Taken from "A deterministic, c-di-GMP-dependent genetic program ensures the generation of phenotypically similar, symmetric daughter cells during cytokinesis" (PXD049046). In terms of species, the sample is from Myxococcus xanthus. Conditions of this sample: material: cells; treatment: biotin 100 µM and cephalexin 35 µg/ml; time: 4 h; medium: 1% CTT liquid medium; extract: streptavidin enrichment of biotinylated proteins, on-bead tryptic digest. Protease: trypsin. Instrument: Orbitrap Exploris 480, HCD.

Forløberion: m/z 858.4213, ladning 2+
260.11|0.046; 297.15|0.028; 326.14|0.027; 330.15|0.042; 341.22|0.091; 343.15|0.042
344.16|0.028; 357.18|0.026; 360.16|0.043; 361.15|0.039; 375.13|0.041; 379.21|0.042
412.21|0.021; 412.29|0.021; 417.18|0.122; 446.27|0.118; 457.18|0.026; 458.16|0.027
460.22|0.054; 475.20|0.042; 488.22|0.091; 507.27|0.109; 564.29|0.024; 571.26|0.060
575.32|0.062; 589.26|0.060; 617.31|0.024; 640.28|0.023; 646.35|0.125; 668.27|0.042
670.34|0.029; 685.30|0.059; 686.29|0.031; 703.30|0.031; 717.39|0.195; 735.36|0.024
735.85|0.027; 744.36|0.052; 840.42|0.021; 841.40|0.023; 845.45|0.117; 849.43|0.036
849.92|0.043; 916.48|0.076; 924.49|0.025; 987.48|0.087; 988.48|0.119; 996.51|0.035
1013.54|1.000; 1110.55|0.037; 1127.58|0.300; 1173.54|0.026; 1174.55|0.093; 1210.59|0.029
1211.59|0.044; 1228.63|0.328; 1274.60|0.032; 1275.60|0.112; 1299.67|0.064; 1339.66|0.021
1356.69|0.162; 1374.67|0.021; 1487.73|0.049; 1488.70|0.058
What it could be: {"DIMGATNPAQAAEGTIR": "near certain"}
Modifications: none
Calculated mass: 1714.8308 Da
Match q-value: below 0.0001
Source protein: Nucleoside diphosphate kinase (ndk, P15266)
Organism: Myxococcus xanthus
Precursor neutral mass: 1714.828 Da
Order taken from the database: D1-I2, G14-R17
Explained peaks: int(MGA) 260.11; int(PAQ) 297.15; int(GATN) 344.16; b3 360.16; int(MGAT) 361.15; b4 417.18; y4 446.27; a5 460.22; b5 488.22; y10++ 507.27; y11++ 564.29; b6-H2O 571.26; y5 575.32; b6 589.26; y6 646.35; b7-H2O 685.30; b7-NH3 686.29; b7 703.30; y7 717.39; y15-H2O++ 735.36; y15-NH3++ 735.85; y15++ 744.36; y8 845.45; prec-NH3++ 849.92; y9 916.48; y10-NH3 996.51; y10 1013.54; y11-NH3 1110.55; y11 1127.58; y12-NH3 1211.59; y12 1228.63; y13 1299.67; y14-NH3 1339.66; y14 1356.69; y15 1487.73
Probable second peptide in the scan: ILNVTGEPVDEM[+15.9949]GPVK, 2+, precursor 857.44. Ions: b3 341.22; y9 987.48; y11 1173.54; y12 1274.60